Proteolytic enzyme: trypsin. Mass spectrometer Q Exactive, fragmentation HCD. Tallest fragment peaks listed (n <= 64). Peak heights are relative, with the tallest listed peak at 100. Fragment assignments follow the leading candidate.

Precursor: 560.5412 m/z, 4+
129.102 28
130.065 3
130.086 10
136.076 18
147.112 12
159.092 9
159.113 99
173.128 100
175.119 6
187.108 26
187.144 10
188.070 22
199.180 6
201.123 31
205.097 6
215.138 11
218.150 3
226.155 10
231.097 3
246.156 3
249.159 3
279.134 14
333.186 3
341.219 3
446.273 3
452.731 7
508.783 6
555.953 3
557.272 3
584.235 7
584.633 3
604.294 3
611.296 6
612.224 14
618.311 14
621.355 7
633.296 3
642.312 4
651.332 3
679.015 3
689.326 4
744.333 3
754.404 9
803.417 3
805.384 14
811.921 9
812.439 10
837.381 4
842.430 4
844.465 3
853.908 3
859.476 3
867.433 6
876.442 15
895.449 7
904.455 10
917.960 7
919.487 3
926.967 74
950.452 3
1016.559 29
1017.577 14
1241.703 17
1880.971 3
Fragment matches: 159.113 (a2), 926.967 (y17(2+)), 201.123 (y2-NH3), 1016.559 (y10), 129.102 (y1-H2O), 187.108 (b2), 1241.703 (y12), 876.442 (y16(2+)), 618.311 (y17(3+)), 147.112 (y1), 215.138 (int(TL)), 187.144 (int(TL-CO)), 226.155 (int(PK)), 130.086 (y1-NH3), 811.921 (y15(2+)), 754.404 (y14(2+)), 621.355 (y12(2+)), 917.960 (y17-H2O(2+)), 867.433 (y16-H2O(2+)), 508.783 (y10(2+)), 689.326 (b13(2+)), 218.150 (y2), 651.332 (y18(3+)), 803.417 (y15-NH3(2+)), 844.465 (y8-H2O), 231.097 (int(TE)), 584.633 (y16(3+))
Peptide: SVTVTEDEHPKPGTTVETLAK
Match confidence: almost certain
Formula: C96H159N25O36; Monoisotopic mass: 2238.1380 Da; Intensity explained: 58%; Bonds covered: 11 of 20; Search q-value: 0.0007; Order not shown by the fragments: S1-V2, E8-H9, P10-K11, P12-G13, T14-L19